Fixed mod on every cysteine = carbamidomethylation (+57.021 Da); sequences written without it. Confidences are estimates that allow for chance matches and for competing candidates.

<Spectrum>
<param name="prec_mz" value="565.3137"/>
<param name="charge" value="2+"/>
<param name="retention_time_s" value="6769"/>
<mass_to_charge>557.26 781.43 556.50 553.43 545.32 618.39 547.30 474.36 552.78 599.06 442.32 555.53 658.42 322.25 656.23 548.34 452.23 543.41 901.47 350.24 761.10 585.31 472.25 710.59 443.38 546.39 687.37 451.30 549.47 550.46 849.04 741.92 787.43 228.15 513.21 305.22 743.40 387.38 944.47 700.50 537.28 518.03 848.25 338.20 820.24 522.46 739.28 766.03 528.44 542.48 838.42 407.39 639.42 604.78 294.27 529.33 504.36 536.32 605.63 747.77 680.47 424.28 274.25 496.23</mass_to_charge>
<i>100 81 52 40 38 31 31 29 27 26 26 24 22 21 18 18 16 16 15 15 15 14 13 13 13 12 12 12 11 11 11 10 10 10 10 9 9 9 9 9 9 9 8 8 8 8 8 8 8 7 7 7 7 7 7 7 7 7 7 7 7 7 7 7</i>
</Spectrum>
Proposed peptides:
1. DLNELASIVR	confident, 99%
Chemical formula: C48H84N14O17
Calculated monoisotopic mass: 1128.6139 Da
Precursor error: -0.9 ppm
Matched intensity: 27%
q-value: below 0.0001
Precursor neutral mass: 1128.613 Da
Residues whose order the peaks leave open: D1-L2, V9-R10
What each peak is: 274.25: y2 | 387.38: y3 | 474.36: y4 | 545.32: y5 | 658.42: y6 | 787.43: y7 | 901.47: y8 | 451.30: y8²⁺ | 472.25: b4 | 585.31: b5 | 656.23: b6 | 743.40: b7 | 528.44: y5-NH3 | 639.42: b6-NH3 | 838.42: b8-H2O | 556.50: prec-H2O²⁺ | 546.39: y5 isotope

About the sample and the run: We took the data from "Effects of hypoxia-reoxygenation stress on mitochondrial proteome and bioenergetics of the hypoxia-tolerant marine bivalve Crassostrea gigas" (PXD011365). In terms of species, the sample is from Magallana gigas. Sample details: material: gill mitochondria; extract: phosphoprotein-enriched mitochondrial proteins. The proteins had been digested by trypsin. Fragmentation = CID. Fragment m/z values are accurate only to about 0.5.